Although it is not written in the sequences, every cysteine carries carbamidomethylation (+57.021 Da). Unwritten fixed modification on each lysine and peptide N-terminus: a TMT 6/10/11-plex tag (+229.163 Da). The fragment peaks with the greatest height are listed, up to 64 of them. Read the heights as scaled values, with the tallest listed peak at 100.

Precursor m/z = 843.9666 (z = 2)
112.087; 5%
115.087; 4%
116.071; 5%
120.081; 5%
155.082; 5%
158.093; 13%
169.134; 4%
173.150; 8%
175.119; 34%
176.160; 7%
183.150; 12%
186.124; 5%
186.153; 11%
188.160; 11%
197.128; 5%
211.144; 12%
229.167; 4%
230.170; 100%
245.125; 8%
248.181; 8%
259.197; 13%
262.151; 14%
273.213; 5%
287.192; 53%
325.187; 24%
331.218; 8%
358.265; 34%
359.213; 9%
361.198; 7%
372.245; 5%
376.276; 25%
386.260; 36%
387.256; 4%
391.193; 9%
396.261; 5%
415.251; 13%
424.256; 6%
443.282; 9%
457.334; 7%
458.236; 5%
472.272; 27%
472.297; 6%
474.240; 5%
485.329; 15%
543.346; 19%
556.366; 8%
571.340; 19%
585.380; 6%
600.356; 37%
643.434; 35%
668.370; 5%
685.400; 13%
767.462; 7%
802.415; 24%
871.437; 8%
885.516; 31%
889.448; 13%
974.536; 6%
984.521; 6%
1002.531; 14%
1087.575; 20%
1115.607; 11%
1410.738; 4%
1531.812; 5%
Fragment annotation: 175.119 is y1, 262.151 is y2, 685.400 is y6, 885.516 is y8, 1087.575 is y10, 287.192 is b1, 386.260 is b2, 485.329 is b3, 600.356 is b4, 802.415 is b6, 889.448 is b7, 1002.531 is b8, 158.093 is y1-NH3, 245.125 is y2-NH3, 458.236 is y4-NH3, 668.370 is y6-NH3, 871.437 is b7-H2O, 984.521 is b8-H2O, 259.197 is a1, 358.265 is a2, 457.334 is a3, 974.536 is a8, 183.150 is internal LP-CO, 211.144 is internal LP, 325.187 is internal PLN, 424.256 is internal PLNV, 112.087 is immonium R-NH3, 230.170 is intact tag
Sequences that fit: {"GVVDSDSLPLNVSR": "99%"}
PTMs: only the fixed ones | Mass error: +2.1 ppm | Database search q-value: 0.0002 | From protein: Histidine kinase/HSP90-like ATPase domain-containing protein (EMIHUDRAFT_449776, R1D521) | Taxon: Emiliania huxleyi

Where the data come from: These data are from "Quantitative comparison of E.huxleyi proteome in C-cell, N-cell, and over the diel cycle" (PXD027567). Sample source (organism): Emiliania huxleyi. Digested with trypsin. Setup: Q Exactive HF, HCD.